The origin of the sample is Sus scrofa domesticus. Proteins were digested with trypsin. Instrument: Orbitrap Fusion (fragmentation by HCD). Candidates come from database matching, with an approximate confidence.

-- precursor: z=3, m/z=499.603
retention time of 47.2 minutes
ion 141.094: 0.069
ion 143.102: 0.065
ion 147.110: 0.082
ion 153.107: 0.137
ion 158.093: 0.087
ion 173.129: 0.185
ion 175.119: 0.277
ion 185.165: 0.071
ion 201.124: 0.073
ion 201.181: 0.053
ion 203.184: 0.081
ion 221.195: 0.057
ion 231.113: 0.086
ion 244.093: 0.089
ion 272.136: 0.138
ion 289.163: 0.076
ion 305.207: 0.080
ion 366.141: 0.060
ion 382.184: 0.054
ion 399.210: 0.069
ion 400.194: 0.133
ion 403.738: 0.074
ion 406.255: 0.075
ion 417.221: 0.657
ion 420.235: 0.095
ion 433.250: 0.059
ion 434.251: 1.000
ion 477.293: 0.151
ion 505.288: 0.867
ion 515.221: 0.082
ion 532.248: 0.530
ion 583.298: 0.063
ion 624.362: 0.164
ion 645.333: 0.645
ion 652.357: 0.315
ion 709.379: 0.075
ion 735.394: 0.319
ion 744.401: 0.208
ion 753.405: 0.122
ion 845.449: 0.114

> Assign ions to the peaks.
y1 +R = 175.119, y2 +N = 289.163, y3 +Q = 417.221, y4 +D = 532.248, y5 +I = 645.333, y6 +V = 744.401, y7 +T = 845.449, b2 +(itraq8)-EA = 505.288, b3 +F = 652.357, b4 +T = 753.405, y1-NH3 = 158.093, y2-NH3 = 272.136, y3-H2O = 399.210, y3-NH3 = 400.194, y4-NH3 = 515.221, b4-H2O = 735.394, a2 = 477.293, a3 = 624.362, int(TV-CO) = 173.129, int(TV) = 201.124, int(DQ) = 244.093

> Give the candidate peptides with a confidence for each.
(itraq8)-EAFTVIDQNR - almost certain

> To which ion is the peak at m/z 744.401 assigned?
The signal at m/z 744.401 is annotated y6: the last 6 residues (VIDQNR), charge 1+.

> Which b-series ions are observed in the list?
b2, b3 and b4.